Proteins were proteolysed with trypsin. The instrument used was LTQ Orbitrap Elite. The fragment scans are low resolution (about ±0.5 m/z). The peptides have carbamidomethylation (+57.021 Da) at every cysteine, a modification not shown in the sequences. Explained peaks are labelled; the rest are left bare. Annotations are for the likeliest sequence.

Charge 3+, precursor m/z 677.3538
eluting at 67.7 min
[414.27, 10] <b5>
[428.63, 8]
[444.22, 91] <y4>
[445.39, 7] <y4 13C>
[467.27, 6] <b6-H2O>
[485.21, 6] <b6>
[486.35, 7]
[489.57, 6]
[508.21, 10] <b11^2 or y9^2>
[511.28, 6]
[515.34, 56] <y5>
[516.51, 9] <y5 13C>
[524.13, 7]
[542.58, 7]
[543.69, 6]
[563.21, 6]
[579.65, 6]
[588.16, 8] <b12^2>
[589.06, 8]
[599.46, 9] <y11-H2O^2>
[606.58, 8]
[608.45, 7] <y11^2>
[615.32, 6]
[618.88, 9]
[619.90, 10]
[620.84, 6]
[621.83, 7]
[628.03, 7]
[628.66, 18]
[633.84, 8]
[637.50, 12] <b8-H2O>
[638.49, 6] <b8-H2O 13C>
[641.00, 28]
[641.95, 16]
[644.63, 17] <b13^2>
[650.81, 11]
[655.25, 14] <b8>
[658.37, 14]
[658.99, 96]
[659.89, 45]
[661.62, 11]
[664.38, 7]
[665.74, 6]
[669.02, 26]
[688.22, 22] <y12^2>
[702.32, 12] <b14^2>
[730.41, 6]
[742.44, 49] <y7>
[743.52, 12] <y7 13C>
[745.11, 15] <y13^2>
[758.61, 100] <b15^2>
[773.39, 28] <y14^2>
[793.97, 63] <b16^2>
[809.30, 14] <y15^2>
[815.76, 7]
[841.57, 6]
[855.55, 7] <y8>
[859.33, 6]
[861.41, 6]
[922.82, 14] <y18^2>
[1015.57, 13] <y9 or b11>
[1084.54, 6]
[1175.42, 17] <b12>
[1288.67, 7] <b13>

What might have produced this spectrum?
SVGAVAGLCEACINIAPSLK
Conf.: 0.99

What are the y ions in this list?
y4, y5, y7, y8, y11, y12, y13, y14, y15 and y18.